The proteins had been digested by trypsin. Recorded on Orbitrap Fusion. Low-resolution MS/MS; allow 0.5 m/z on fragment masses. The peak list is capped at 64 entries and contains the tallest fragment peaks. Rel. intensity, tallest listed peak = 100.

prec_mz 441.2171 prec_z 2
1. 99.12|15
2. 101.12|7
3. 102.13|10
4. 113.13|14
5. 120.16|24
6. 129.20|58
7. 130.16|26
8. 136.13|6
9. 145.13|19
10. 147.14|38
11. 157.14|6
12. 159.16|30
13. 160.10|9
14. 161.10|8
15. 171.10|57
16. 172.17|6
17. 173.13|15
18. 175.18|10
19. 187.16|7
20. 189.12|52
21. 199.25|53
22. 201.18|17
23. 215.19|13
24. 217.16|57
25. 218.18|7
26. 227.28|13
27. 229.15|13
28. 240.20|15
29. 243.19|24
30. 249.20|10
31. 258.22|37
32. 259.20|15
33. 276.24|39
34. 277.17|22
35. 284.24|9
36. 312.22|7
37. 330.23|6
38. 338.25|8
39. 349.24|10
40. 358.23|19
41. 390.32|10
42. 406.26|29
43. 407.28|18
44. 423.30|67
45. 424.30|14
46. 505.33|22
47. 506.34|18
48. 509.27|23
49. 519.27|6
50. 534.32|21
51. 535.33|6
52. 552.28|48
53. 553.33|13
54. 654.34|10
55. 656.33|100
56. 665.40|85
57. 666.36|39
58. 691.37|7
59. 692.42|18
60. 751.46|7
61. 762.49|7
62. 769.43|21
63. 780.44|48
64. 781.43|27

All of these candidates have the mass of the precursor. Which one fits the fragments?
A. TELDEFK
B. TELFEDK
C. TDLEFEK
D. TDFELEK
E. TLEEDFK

Answer: C
Match counts for b and y ions: 4 for A, 3 for B, 9 for C, 7 for D and 4 for E.

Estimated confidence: 99%
Assigned peaks: y5 (665.40); y3 (423.30); y1-H2O (129.20); b2 (217.16); a2 (189.12); y4 (552.28); y6 (780.44); y5 13C (666.36); y2 (276.24); y1 (147.14); y2-H2O (258.22); y3-NH3 (406.26); y6 13C (781.43); immonium F (120.16); y4-H2O (534.32); y3 13C (424.30); y4 13C (553.33); y6-H2O (762.49); b3-H2O (312.22); b3 (330.23)